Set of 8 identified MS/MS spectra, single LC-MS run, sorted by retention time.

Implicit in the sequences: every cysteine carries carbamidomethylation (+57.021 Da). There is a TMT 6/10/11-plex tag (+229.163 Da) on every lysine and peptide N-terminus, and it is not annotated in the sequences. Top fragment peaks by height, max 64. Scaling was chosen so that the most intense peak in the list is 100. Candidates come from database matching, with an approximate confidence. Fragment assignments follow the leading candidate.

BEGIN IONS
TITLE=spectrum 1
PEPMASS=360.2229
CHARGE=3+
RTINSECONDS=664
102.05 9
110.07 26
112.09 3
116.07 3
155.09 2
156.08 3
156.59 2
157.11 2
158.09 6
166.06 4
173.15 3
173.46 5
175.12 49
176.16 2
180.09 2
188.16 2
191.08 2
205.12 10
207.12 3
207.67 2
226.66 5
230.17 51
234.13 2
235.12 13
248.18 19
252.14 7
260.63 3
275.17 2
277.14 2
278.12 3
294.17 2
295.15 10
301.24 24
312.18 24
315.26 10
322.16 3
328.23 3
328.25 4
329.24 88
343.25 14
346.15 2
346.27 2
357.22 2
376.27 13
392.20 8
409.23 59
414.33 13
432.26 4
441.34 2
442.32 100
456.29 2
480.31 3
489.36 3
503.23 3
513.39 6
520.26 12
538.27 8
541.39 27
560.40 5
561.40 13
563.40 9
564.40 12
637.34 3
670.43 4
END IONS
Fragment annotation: 175.12 y_1 +R, 312.18 y_2 +H, 156.59 y_2++, 409.23 y_3 +P, 205.12 y_3++, 538.27 y_4 +E, 637.34 y_5 +V, 329.24 b_1 +V, 442.32 b_2 +I, 541.39 b_3 +V, 670.43 b_4 +E, 157.11 y_1-H2O, 158.09 y_1-NH3, 294.17 y_2-H2O, 295.15 y_2-NH3, 392.20 y_3-NH3, 520.26 y_4-H2O, 260.63 y_4-H2O++, 301.24 a_1, 414.33 a_2, 513.39 a_3, 207.12 int. PH-CO, 235.12 int. PH, 102.05 immonium E, 110.07 immonium H, 112.09 immonium R-NH3, 230.17 tag ion
Interpretation: VIVEPHR
Assignment confidence: almost certain
Other candidates: n/a
Formula: C46[13C]4H84N13[15N]O12
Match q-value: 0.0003
Protein: rRNA 2'-O-methyltransferase fibrillarin (CTHT_0067980, G0SGY2)
Residues: 71-77
Precursor neutral mass: 1077.647 Da

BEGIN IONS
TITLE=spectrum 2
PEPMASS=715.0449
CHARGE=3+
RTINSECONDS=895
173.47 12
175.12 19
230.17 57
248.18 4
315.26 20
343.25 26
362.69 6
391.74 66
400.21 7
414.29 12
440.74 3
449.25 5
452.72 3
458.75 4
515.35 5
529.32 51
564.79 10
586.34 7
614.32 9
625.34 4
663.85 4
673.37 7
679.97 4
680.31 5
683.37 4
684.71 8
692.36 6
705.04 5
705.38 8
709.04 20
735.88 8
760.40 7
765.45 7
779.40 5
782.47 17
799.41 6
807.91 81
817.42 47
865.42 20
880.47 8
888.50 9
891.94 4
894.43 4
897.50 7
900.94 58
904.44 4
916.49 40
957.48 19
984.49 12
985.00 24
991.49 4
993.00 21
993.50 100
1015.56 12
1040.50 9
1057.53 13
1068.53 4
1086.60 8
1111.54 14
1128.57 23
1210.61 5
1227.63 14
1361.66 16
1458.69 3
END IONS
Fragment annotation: 175.12 y_1 +R, 782.47 y_4 +SYK, 391.74 y_4++, 897.50 y_5 +D, 449.25 y_5++, 1057.53 y_6 +C, 1128.57 y_7 +A, 564.79 y_7++, 1227.63 y_8 +V, 614.32 y_8++, 663.85 y_9++ +V, 692.36 y_10++ +G, 735.88 y_11++ +S, 779.40 y_12++ +S, 807.91 y_13++ +G, 865.42 y_14++ +D, 900.94 y_15++ +A, 343.25 b_1 +I, 414.29 b_2 +A, 529.32 b_3 +D, 586.34 b_4 +G, 673.37 b_5 +S, 760.40 b_6 +S, 817.42 b_7 +G, 916.49 b_8 +V, 1015.56 b_9 +V, 1086.60 b_10 +A, 1361.66 b_12 +CD, 515.35 y_2-NH3, 765.45 y_4-NH3, 880.47 y_5-NH3, 440.74 y_5-NH3++, 1040.50 y_6-NH3, 1111.54 y_7-NH3, 1210.61 y_8-NH3, 683.37 y_10-H2O++, 891.94 y_15-H2O++, 799.41 b_7-H2O, 315.26 a_1, 888.50 a_8, 709.04 p-H2O+++, 230.17 tag ion
Interpretation: IADGSSGVVACDSYKR
Assignment confidence: almost certain
Other candidates: n/a
Formula: C85[13C]8H153N23[15N]2O30S
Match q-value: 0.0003
Protein: beta-glucosidase (CTHT_0070390, G0SHK8)
Residues: 42-57
Precursor neutral mass: 2142.113 Da

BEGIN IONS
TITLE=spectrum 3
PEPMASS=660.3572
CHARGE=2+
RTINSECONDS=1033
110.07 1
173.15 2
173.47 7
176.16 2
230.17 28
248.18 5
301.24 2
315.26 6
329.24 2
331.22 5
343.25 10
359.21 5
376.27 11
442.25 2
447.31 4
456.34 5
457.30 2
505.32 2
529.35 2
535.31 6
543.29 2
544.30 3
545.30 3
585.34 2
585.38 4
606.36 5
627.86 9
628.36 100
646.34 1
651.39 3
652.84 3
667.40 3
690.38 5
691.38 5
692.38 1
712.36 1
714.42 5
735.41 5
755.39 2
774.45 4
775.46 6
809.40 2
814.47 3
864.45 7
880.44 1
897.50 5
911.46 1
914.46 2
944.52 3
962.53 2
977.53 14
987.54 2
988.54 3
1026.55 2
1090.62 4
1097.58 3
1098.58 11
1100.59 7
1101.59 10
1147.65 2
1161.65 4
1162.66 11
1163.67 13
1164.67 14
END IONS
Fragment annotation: 376.27 y_1 +K, 447.31 y_2 +A, 667.40 y_4 +GY, 814.47 y_5 +F, 359.21 b_1 +E, 897.50 y_6-CH4SO, 442.25 b_2-CH4SO, 646.34 b_4-CH4SO, 809.40 b_5-CH4SO, 880.44 b_6-CH4SO, 331.22 a_1, 628.36 p-CH4SO++, 230.17 tag ion
Interpretation: EM(ox)FGYAK
Assignment confidence: highly likely
Other candidates: n/a
Formula: C55[13C]8H96N10[15N]2O16S
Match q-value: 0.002
Protein: 26S protease subunit RPT4 (26S protease subunit SUG2)-like protein (CTHT_0003750, G0RZQ0)
Residues: 219-225
Precursor neutral mass: 1318.700 Da
Further peaks fit a co-eluting peptide: IIEETEK/2 at m/z 660.39, with 456.34 b_2, 505.32 y_2, 585.38 b_3, 606.36 y_3, 714.42 b_4, 735.41 y_4, 864.45 y_5, 977.53 y_6

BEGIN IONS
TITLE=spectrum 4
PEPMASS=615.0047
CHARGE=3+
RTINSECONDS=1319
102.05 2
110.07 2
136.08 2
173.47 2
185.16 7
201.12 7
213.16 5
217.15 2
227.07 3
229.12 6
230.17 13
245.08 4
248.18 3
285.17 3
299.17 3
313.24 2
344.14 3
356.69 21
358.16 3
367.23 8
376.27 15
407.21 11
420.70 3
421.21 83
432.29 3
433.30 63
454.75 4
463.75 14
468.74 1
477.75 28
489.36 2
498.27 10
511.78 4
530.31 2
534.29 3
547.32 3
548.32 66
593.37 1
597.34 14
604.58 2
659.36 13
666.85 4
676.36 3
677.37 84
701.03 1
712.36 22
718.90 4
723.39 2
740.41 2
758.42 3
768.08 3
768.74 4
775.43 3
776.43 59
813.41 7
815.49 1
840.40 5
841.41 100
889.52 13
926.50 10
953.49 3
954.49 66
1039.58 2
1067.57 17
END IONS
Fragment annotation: 376.27 y_1 +K, 433.30 y_2 +G, 217.15 y_2++, 548.32 y_3 +D, 677.37 y_4 +E, 776.43 y_5 +V, 889.52 y_6 +I, 367.23 b_1 +H, 498.27 b_2 +M, 597.34 b_3 +V, 299.17 b_3++, 712.36 b_4 +D, 356.69 b_4++, 841.41 b_5 +E, 421.21 b_5++, 954.49 b_6 +I, 477.75 b_6++, 1067.57 b_7 +I, 534.29 b_7++, 530.31 y_3-H2O, 659.36 y_4-H2O, 758.42 y_5-H2O, 468.74 b_6-H2O++, 813.41 a_5, 926.50 a_6, 1039.58 a_7, 185.16 int. IV-CO, 201.12 int. VE-CO, 213.16 int. IV, 227.07 int. DE-H2O, 229.12 int. VE, 245.08 int. DE, 344.14 int. VDE, 358.16 int. DEI, 102.05 immonium E, 110.07 immonium H, 230.17 tag ion
Interpretation: HMVDEIIVEDGK
Assignment confidence: almost certain
Other candidates: n/a
Formula: C75[13C]8H137N17[15N]2O25S
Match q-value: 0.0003
Protein: FAD-dependent oxidoreductase 2 FAD-binding domain-containing protein (CTHT_0020680, G0S3E1)
Residues: 178-189
Precursor neutral mass: 1841.992 Da

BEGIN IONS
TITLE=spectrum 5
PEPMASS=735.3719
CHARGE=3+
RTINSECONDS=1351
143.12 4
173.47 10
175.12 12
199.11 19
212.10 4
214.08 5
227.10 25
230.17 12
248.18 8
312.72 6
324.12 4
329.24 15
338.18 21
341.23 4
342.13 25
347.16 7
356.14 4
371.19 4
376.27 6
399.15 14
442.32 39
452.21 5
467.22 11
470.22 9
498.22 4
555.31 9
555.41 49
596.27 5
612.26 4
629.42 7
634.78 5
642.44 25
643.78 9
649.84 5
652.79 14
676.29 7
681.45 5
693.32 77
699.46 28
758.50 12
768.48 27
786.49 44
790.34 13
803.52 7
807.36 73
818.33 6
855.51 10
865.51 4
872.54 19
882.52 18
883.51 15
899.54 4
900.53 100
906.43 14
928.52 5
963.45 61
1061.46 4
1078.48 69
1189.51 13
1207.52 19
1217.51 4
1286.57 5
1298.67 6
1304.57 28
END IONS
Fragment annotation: 175.12 y_1 +R, 338.18 y_2 +Y, 467.22 y_3 +E, 596.27 y_4 +E, 693.32 y_5 +P, 347.16 y_5++, 807.36 y_6 +N, 906.43 y_7 +V, 963.45 y_8 +G, 1078.48 y_9 +D, 1207.52 y_10 +E, 1304.57 y_11 +P, 652.79 y_11++, 329.24 b_1 +V, 442.32 b_2 +L, 555.41 b_3 +I, 642.44 b_4 +S, 699.46 b_5 +G, 786.49 b_6 +S, 900.53 b_7 +N, 1298.67 b_11, 676.29 y_5-NH3, 790.34 y_6-NH3, 1061.46 y_9-NH3, 1189.51 y_10-H2O, 1286.57 y_11-H2O, 643.78 y_11-H2O++, 681.45 b_5-H2O, 768.48 b_6-H2O, 882.52 b_7-H2O, 883.51 b_7-NH3, 758.50 a_6, 872.54 a_7, 199.11 int. PE-CO, 212.10 int. NP, 227.10 int. PE, 324.12 int. PED-H2O, 342.13 int. PED, 356.14 int. PEE, 399.15 int. PEDG, 498.22 int. PEDGV, 612.26 int. PEDGVN, 230.17 tag ion
Interpretation: VLISGSNPEDGVNPEEYR
Assignment confidence: almost certain
Other candidates: n/a
Formula: C92[13C]4H151N24[15N]O34
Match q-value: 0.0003
Protein: Glyoxal oxidase-like protein (CTHT_0053960, G0SBL0)
Residues: 962-979
Precursor neutral mass: 2203.094 Da

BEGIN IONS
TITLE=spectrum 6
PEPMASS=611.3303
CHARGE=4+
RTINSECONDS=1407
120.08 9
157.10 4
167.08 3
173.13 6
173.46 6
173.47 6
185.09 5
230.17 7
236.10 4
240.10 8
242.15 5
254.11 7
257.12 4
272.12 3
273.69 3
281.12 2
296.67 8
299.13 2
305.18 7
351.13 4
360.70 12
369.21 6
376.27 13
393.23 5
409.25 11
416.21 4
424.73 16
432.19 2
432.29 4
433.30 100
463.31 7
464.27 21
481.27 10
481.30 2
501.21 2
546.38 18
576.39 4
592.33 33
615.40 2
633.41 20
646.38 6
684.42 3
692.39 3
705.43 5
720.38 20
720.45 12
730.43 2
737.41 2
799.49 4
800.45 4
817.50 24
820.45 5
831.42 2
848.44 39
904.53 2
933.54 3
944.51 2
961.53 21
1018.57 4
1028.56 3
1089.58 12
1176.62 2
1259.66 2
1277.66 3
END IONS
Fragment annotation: 376.27 y_1 +K, 433.30 y_2 +G, 546.38 y_3 +L, 273.69 y_3++, 633.41 y_4 +S, 720.45 y_5 +S, 817.50 y_6 +P, 409.25 y_6++, 904.53 y_7 +S, 1018.57 y_9 +GG, 393.23 b_1 +Y, 464.27 b_2 +A, 592.33 b_3 +Q, 720.38 b_4 +Q, 848.44 b_5 +Q, 961.53 b_6 +L, 1089.58 b_7 +Q, 1176.62 b_8 +S, 1277.66 b_9 +T, 615.40 y_4-H2O, 799.49 y_6-H2O, 831.42 b_5-NH3, 944.51 b_6-NH3, 1259.66 b_9-H2O, 692.39 a_4, 820.45 a_5, 157.10 int. SP-CO, 167.08 int. SP-H2O, 185.09 int. SP, 242.15 int. QL, 254.11 int. SPS-H2O, 257.12 int. QQ, 272.12 int. SPS, 299.13 int. GGSP, 120.08 immonium F, 230.17 tag ion
Interpretation: YAQQQLQSTFGGSPSSLGK
Assignment confidence: almost certain
Other candidates: n/a
Formula: C102[13C]8H174N26[15N]2O34
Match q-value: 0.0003
Protein: Putative heat shock protein (CTHT_0042100, G0SAF6)
Residues: 38-56
Precursor neutral mass: 2441.292 Da

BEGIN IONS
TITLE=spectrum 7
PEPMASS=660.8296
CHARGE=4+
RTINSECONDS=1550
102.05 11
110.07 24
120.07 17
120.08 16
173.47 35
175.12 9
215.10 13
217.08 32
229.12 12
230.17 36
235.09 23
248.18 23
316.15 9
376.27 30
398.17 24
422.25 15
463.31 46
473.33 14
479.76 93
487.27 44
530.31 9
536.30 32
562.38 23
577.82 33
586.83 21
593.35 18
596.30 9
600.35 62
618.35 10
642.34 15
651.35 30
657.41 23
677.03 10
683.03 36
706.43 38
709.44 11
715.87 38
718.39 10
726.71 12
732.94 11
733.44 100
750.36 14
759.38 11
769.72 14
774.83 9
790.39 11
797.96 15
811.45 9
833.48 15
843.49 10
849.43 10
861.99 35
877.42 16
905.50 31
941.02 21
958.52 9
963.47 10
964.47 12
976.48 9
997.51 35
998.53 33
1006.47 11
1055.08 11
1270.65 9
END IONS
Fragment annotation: 120.07 y_1 +T, 235.09 y_2 +D, 593.35 b_3 +YVT, 706.43 b_4 +I, 843.49 b_5 +H, 422.25 b_5++, 958.52 b_6 +D, 479.76 b_6++, 536.30 b_7++ +L, 586.83 b_8++ +T, 651.35 b_9++ +E, 715.87 b_10++ +E, 759.38 b_11++ +S, 683.03 b_14+++ +GDK, 726.71 b_15+++ +M, 769.72 b_16+++ +E, 102.05 y_1-H2O, 217.08 y_2-H2O, 316.15 y_3-H2O, 577.82 b_8-H2O++, 642.34 b_9-H2O++, 530.31 int. GDK, 618.35 int. KME, 110.07 immonium H, 230.17 tag ion
Interpretation: YVTIHDLTEESGDKMEVDT
Assignment confidence: almost certain
Other candidates: n/a
Formula: C108[13C]8H184N24[15N]2O41S
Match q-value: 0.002
Protein: proteasome endopeptidase complex (CTHT_0054640, G0SBS7)
Residues: 254-272
Precursor neutral mass: 2639.289 Da

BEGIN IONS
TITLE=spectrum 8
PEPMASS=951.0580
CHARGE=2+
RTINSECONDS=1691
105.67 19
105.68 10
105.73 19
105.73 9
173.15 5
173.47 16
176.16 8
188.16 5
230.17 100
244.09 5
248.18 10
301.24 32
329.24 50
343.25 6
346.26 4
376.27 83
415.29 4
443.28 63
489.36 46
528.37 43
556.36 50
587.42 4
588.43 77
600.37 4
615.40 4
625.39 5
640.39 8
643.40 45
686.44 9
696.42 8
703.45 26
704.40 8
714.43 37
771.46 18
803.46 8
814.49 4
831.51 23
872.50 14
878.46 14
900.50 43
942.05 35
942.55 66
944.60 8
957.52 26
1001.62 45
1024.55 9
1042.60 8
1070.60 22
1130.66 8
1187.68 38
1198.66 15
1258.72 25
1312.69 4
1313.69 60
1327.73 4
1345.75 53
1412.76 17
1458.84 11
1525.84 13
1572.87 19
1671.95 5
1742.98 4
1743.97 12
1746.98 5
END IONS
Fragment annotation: 376.27 y_1 +K, 489.36 y_2 +L, 588.43 y_3 +V, 703.45 y_4 +D, 831.51 y_5 +Q, 944.60 y_6 +L, 1001.62 y_7 +G, 1130.66 y_8 +E, 1187.68 y_9 +G, 1258.72 y_10 +A, 1345.75 y_11 +S, 1458.84 y_12 +I, 1572.87 y_13 +N, 329.24 b_1 +V, 443.28 b_2 +N, 556.36 b_3 +I, 643.40 b_4 +S, 714.43 b_5 +A, 771.46 b_6 +G, 900.50 b_7 +E, 957.52 b_8 +G, 1070.60 b_9 +L, 1198.66 b_10 +Q, 1313.69 b_11 +D, 1412.76 b_12 +V, 1525.84 b_13 +L, 814.49 y_5-NH3, 1327.73 y_11-H2O, 625.39 b_4-H2O, 696.42 b_5-H2O, 301.24 a_1, 415.29 a_2, 528.37 a_3, 615.40 a_4, 686.44 a_5, 872.50 a_7, 1042.60 a_9, 942.05 p-H2O++, 942.55 p-NH3++, 244.09 int. QD, 230.17 tag ion
Interpretation: VNISAGEGLQDVLK
Assignment confidence: almost certain
Other candidates: n/a
Formula: C78[13C]8H147N19[15N]2O26
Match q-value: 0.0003
Protein: T-complex protein 1 subunit zeta (CTHT_0019120, G0S2Z9)
Residues: 22-35
Precursor neutral mass: 1900.101 Da

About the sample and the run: The sample was taken from Thermochaetoides thermophila. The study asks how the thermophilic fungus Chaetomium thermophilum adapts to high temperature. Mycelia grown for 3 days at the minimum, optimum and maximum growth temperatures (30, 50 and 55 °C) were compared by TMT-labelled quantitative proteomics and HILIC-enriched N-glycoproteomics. Experimental condition: strain: CGMCC 3.17990; material: mycelium; medium: CCM medium; time: 3 days growth; temperature: 30, 50 and 55 °C mixed in one TMT set; fraction: 4. Digestion enzyme: trypsin. Tandem mass spectra were obtained on Q Exactive Plus by means of HCD fragmentation.